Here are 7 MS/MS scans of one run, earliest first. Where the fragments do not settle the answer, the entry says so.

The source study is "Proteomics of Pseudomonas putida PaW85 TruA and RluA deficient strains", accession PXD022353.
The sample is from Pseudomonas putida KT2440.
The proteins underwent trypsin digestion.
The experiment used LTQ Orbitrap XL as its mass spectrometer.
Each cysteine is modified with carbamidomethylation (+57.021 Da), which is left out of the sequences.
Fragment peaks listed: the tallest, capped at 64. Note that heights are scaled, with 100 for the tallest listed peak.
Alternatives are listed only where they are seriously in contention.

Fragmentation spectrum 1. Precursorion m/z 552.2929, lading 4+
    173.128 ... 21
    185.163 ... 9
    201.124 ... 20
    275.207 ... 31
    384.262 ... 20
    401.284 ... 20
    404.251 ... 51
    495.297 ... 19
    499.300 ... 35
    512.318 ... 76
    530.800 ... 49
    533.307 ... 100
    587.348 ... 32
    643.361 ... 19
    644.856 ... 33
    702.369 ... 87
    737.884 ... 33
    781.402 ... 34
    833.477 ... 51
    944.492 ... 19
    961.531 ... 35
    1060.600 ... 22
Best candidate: KALAEMSADDIVQSVKDSGLK via the M+1 peak
Conf.: confident
Runners-up: -
Mods: none
Cleavages seen: 10 of 20
Observed mass: 2205.142 Da (M+1 peak)
Residues the ladder does not order: K1-A4, E5-M6, S14-D17, S18-K21
Peaks accounted for:
384.262  b4
404.251  y4
495.297  b5-H2O
530.800  y10 2+
587.348  y11 2+
644.856  y12 2+
702.369  y13 2+
737.884  y14 2+
781.402  y15 2+
833.477  y8
944.492  y9-NH3
961.531  y9
1060.600  y10

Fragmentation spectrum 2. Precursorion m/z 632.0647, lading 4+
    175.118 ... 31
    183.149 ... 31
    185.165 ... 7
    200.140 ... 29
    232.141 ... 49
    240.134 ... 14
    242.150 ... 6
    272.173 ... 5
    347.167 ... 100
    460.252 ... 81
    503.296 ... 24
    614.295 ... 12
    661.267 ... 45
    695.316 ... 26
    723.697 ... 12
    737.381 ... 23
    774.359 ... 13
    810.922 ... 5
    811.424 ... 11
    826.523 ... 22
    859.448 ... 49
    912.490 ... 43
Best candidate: AAVFDESSPFGATLDELAKDRER via the M+1 peak
Conf.: possible
Runners-up: -
Observed mass: 2524.230 Da (M+1 peak)
Peaks accounted for:
175.118  y1
242.150  b3
737.381  y13 2+
810.922  y14 2+
811.424  y14 2+ 13C
859.448  y15 2+

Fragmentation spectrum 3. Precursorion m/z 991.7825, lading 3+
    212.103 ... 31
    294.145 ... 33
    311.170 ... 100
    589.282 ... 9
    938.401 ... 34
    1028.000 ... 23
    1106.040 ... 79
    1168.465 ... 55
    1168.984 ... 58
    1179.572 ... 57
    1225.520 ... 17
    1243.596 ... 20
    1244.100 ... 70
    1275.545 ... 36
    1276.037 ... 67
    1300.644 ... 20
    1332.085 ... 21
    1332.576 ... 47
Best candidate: NPVITLSEEN(+0.98)GQYFSYWMSHHYNR
Conf.: probable
Runners-up: -
Mods: deamidation on N10
Error: +2.3 ppm
Cleavages seen: 6 of 23
Taxon: Pseudomonas putida
Observed mass: 2972.326 Da
Residues the ladder does not order: N1-P2, T5-L6, S7-N10, G11-H20, H21-R24
Peaks accounted for:
212.103  b2
294.145  b3-NH3
311.170  b3
589.282  y4
938.401  y14 2+
1168.465  y18 2+
1275.545  y20 2+
1276.037  y20 2+ 13C
1332.085  y21 2+
1332.576  y21 2+ 13C

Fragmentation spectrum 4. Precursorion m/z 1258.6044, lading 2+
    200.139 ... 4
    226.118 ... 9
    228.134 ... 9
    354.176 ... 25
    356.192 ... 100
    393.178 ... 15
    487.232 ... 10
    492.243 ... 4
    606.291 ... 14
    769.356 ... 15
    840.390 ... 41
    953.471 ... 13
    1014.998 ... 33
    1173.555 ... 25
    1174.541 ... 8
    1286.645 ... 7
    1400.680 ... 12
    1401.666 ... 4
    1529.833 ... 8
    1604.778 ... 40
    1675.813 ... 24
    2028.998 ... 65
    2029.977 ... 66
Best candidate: NLQMPQQAGFNLGYIAYNVMDK via the M+1 peak
Conf.: probable
Runners-up: -
Mods: none
Cleavages seen: 14 of 21
Taxon: Pseudomonas putida
Observed mass: 2515.194 Da (M+1 peak)
Residues the ladder does not order: N1-L2, P5-Q7, G9-F10, G13-Y14, M20-K22
Peaks accounted for:
200.139  a2
226.118  int PQ
228.134  b2
354.176  int PQQ
356.192  b3
393.178  y3
487.232  b4
492.243  y4
606.291  y5
769.356  y6
840.390  b7
953.471  y8
1014.998  y18 2+
1173.555  y10
1286.645  y11
1400.680  y12
1604.778  y14
1675.813  b15
2028.998  y18

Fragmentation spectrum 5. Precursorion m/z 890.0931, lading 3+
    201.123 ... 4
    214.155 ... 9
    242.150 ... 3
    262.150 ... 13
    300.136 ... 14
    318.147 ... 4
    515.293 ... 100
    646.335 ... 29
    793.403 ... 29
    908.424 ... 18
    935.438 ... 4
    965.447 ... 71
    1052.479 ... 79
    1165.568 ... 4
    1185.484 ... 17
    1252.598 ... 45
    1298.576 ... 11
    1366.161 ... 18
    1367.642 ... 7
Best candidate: M(+15.99)SVFFNESDQLVSLSGDFMPGVSR via the M+3 peak
Conf.: probable
Runners-up: M(+15.99)SVFFN(+0.98)ESDQLVSLSGDFMPGVSR via the M+2 peak (unlikely)
Either deamidation, or the instrument picked a heavier isotope.
Mods: oxidation on M1
Cleavages seen: 9 of 23
Taxon: Pseudomonas putida
Observed mass: 2667.257 Da (M+3 peak)
Residues the ladder does not order: M1-V12, P20-V22, S23-R24
Peaks accounted for under the best match:
201.123  int SL
214.155  int QL-CO
242.150  int QL
262.150  y2
515.293  y5
646.335  y6
793.403  y7
908.424  y8
965.447  y9
1052.479  y10
1165.568  y11
1252.598  y12

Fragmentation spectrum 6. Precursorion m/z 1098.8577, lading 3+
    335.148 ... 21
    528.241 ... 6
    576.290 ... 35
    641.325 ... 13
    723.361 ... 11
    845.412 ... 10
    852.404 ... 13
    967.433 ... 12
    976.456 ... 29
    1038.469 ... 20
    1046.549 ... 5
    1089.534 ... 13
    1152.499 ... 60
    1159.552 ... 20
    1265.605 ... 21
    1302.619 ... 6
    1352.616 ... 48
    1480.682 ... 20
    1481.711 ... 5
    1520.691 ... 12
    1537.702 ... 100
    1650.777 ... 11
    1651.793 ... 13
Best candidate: AANAAELFGMPDIDGGLIGGASLNADEFGAICR via the M+1 peak
Conf.: confident
Runners-up: -
Mods: only the fixed ones
Cleavages seen: 16 of 32
Taxon: Pseudomonas putida
Observed mass: 3293.551 Da (M+1 peak)
Residues the ladder does not order: A1-E6, F8-G9, P11-L17, G20-A21, G29-I31, C32-R33
Peaks accounted for:
335.148  y2
528.241  b6
576.290  y5
641.325  b7
723.361  y6
845.412  b9
852.404  y7
967.433  y8
976.456  b10
1038.469  y9
1152.499  y10
1159.552  y23 2+
1265.605  y11
1352.616  y12
1480.682  y14
1520.691  y15-NH3
1537.702  y15
1650.777  y16
1651.793  y16 13C

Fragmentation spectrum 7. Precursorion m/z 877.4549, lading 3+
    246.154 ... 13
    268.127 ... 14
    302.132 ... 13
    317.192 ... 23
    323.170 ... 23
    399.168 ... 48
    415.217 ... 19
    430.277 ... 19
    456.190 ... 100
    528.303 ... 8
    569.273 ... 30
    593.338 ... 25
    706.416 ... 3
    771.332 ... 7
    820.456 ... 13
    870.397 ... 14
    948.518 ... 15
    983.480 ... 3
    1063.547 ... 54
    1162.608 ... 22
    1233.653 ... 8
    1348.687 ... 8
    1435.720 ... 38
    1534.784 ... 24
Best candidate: LN(-17.03)GMGLSDVLIVSDAVDQNLYLAAR
Conf.: likely
Runners-up: -
Observed mass: 2629.343 Da
Peaks accounted for:
246.154  y2
268.127  b3
302.132  int SDV
317.192  y3
399.168  b4
415.217  int LSDV
430.277  y4
456.190  b5
569.273  b6
593.338  y5
706.416  y6
771.332  b8
820.456  y7
870.397  b9
948.518  y8
983.480  b10
1063.547  y9
1162.608  y10
1233.653  y11
1348.687  y12
1435.720  y13
1534.784  y14